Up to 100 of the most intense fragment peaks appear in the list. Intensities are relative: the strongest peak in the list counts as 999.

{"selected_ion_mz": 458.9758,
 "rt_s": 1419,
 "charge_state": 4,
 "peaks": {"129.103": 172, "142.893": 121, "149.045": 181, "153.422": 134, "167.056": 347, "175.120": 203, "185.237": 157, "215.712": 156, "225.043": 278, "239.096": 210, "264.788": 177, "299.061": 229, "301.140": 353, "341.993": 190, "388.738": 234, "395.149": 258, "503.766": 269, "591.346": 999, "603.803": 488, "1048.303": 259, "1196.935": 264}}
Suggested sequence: QHM(+15.99)LTAEDDGKTTTIR (90%)
Molecular formula: C74H125N23O29S
Calculated mass: 1831.8734 Da
Error: +0.4 ppm
Matched intensity: 43%
Cleavages seen: 5 of 15
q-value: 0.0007
Source protein: Up-regulated in Daf-2 domain-containing protein (pud-1.2, G5EET8)
Position in protein: 114-129
Organism: Caenorhabditis elegans
Measured neutral mass: 1831.874 Da
Fragment assignments:
591.346	y5
603.803	y11++
503.766	y9++
395.149	b3-H2O
388.738	y7++
175.120	y1

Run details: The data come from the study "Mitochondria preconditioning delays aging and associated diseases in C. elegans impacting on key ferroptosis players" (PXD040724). Species sampled: Caenorhabditis elegans. The study asks whether mild iron depletion, through frataxin silencing or the iron chelator bipyridine, protects C. elegans against hypoxia-, age- and proteotoxicity-induced neuromuscular decline, possibly by counteracting ferroptosis. Proteomics of worm lysates was used to examine the mechanism. Sample conditions: material: whole worms; extract: tryptic digest of worm lysate. Enzymatic digestion was performed using trypsin. Data were collected on Q Exactive.